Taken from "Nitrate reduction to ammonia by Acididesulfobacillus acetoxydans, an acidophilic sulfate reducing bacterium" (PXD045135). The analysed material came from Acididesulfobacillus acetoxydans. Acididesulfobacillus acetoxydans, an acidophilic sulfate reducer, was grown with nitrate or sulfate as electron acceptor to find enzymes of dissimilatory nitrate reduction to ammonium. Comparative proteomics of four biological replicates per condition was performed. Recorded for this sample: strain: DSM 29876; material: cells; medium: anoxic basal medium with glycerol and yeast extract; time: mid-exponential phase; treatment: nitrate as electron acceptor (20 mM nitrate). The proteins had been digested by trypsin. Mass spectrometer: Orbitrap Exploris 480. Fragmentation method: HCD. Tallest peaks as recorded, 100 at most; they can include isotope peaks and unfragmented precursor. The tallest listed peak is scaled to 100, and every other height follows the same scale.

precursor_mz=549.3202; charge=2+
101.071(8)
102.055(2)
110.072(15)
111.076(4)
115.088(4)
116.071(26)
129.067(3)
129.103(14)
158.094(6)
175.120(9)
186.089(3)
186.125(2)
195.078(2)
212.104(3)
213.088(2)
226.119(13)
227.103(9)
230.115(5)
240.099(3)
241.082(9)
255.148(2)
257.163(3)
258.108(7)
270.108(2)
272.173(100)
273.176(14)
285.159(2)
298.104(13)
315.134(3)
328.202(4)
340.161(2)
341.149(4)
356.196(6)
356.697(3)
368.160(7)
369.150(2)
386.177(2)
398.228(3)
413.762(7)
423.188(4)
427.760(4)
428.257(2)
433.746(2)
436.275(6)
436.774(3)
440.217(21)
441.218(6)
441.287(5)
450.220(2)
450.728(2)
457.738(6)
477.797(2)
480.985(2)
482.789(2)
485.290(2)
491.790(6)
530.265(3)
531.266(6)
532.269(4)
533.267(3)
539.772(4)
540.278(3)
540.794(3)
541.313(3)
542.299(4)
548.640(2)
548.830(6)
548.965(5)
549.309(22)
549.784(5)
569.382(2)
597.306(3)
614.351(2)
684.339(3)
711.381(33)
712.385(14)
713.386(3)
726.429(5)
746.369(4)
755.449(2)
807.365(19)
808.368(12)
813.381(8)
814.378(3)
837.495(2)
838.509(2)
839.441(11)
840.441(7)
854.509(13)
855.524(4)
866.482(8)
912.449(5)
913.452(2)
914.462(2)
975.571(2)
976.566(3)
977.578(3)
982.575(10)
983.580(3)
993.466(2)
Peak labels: [(116.071, "y1 +P"), (485.290, "y9 2+"), (129.067, "b2 +AG"), (257.163, "b3 +K"), (328.202, "b4 +A"), (441.287, "b5 +L"), (569.382, "b6 +K"), (755.449, "b8 +DA"), (854.509, "b9 +V"), (427.760, "b9 2+"), (982.575, "b10 +Q"), (491.790, "b10 2+"), (226.119, "y2-H2O"), (227.103, "y2-NH3"), (837.495, "b9-NH3"), (482.789, "b10-H2O 2+"), (101.071, "a2"), (983.580, "b10 13C")]
Candidates, best first:
1. AGKALKDAVQP (confident, 99%)
Elemental formula: C48H84N14O15; Monoisotopic mass: 1096.6241 Da; Share of listed intensity explained: 18%; Residues whose order the peaks leave open: A1-G2, D7-A8